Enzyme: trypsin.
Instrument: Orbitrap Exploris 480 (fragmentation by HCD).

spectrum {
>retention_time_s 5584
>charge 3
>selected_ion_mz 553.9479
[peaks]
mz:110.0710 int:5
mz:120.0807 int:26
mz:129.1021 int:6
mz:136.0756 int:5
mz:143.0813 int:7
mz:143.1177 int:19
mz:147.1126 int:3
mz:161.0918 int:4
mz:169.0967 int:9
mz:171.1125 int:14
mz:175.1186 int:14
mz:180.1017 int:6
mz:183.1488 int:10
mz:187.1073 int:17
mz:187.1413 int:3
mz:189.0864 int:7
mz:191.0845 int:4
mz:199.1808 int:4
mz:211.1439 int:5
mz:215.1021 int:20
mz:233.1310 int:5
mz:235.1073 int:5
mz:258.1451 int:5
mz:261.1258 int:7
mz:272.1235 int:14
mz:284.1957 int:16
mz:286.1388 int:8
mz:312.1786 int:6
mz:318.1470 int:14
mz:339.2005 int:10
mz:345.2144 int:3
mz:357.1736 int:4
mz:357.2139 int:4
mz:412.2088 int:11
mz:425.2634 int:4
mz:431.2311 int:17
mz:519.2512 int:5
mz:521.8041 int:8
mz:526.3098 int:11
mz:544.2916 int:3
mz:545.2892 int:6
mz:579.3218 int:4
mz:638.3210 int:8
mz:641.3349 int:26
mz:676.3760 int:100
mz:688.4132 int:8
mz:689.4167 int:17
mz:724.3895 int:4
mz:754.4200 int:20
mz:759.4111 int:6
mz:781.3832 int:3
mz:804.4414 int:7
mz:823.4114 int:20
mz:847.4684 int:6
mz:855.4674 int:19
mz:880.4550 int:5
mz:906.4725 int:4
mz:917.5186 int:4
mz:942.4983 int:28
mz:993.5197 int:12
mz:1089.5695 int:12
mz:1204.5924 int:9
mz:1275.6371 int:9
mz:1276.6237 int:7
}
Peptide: VDGIADFSTIDTLHR, probability 99%
Formula: C72H114N20O25 | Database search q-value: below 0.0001 | Stretches of unproven order: V1-D2
Ion assignments: immonium H (110.0710), immonium F (120.0807), y1 (175.1186), a2 (187.1073), b2 (215.1021), b3 (272.1235), internal DGI (286.1388), y2 (312.1786), internal DGIA (357.1736), y3 (425.2634), y4 (526.3098), y9^2 (545.2892), y11^2 (638.3210), y5 (641.3349), y6 (754.4200), y7 (855.4674), y8 (942.4983), y9 (1089.5695), y10 (1204.5924), y11 (1275.6371)
Probable co-eluting peptide: IGIM(+15.99)PGSIFR, charge 2, m/z 553.80; its peaks: b2 (171.1125), b3 (284.1957), b4 (431.2311), y5 (579.3218), y6 (676.3760), y7 (823.4114), y9 (993.5197)